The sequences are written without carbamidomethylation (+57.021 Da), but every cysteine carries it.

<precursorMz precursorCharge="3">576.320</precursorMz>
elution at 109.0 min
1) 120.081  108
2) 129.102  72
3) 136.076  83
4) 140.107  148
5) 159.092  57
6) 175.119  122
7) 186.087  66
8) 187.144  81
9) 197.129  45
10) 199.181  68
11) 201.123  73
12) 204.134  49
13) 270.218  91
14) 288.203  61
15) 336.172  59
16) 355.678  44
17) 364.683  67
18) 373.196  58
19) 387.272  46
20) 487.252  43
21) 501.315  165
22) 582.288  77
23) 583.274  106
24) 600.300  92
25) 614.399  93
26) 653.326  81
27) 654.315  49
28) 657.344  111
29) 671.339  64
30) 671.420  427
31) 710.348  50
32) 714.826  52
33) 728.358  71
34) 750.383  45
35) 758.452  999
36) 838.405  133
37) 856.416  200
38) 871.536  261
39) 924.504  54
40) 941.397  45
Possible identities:
1) QATK(prop)DAGQISGLNVLR - 40%
2) anything else - 60%
Observed mass: 1725.938 Da
Annotation: 175.119: y1, 186.087: int(GQ), 201.123: int(IS), 288.203: y2, 336.172: b6++, 355.678: b7-H2O++, 364.683: b7++, 387.272: y3, 501.315: y4, 582.288: b5-H2O, 583.274: b5-NH3, 600.300: b5, 614.399: y5, 653.326: b6-H2O, 654.315: b6-NH3, 671.339: b6, 671.420: y6, 710.348: b7-H2O, 728.358: b7, 758.452: y7, 838.405: b8-H2O, 856.416: b8, 871.536: y8

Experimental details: Species listed for the study: Escherichia coli and Homo sapiens. Sample details: strain: A549; material: cells; treatment: no fixation; dose: 1 mM labeling reagent; time: 30 min labeling; medium: Ham's F-12K with 10% FBS. The protease used was trypsin. Mass spectrometer Orbitrap Eclipse, fragmentation HCD.